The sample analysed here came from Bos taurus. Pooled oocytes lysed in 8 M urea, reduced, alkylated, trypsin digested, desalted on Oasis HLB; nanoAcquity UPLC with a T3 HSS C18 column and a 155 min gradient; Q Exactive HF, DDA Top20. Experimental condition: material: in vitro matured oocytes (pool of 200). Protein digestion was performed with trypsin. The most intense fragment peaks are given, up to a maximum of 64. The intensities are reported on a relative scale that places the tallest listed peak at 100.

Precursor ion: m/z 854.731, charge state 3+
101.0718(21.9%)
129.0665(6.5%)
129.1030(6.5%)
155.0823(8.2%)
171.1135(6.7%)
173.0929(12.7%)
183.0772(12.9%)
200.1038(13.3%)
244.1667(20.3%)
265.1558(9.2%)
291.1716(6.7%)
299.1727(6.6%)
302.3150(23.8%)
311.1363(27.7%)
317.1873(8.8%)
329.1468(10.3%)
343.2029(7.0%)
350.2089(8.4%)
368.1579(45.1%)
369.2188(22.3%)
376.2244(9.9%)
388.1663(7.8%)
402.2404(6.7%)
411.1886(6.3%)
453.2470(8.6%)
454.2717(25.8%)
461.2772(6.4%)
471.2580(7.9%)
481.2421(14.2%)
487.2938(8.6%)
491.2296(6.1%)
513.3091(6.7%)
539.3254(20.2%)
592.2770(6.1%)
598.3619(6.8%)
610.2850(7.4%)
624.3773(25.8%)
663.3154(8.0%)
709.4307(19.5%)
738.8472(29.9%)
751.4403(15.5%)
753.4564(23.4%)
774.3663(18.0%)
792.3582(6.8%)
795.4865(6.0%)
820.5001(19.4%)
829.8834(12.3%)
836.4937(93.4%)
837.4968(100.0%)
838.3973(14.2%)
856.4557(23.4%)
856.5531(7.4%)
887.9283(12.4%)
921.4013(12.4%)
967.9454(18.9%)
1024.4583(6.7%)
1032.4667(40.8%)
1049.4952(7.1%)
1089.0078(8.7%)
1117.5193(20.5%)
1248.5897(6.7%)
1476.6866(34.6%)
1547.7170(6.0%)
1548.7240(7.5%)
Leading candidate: EAQGLEC(+57.02)VQAPMAQKEEATSC(+57.02)PK - 0.99
Mods: carbamidomethylation on C7 and carbamidomethylation on C21
Formula: C104H172N30O39S3
Source protein: MAGE domain-containing protein (LOC508073, G3MYS0)
Protein positions: 21-43
Residues the ladder does not order: E1-Q3, P11-M12, A13-Q14, S20-C21, P22-K23
Peaks accounted for: y2 = 244.1667; y4 = 491.2296; y5 = 592.2770; y6 = 663.3154; y7 = 792.3582; y8 = 921.4013; y9 = 1049.4952; y11 = 1248.5897; y13 = 1476.6866; y13^2+ = 738.8472; y14 = 1547.7170; y14^2+ = 774.3663; y15^2+ = 838.3973; y16^2+ = 887.9283; y17^2+ = 967.9454; y18^2+ = 1032.4667; y19^2+ = 1089.0078; y20^2+ = 1117.5193; b3 = 329.1468; y1-H2O = 129.1030; y7-NH3^2+ = 388.1663; y15-NH3^2+ = 829.8834; b2-H2O = 183.0772; b3-H2O = 311.1363; b4-H2O = 368.1579; b5-H2O = 481.2421; b6-H2O = 610.2850; a2 = 173.0929; internal GL = 171.1135; internal AQ = 200.1038; internal QGL = 299.1727; immonium Q = 101.0718; y14 M+1 = 1548.7240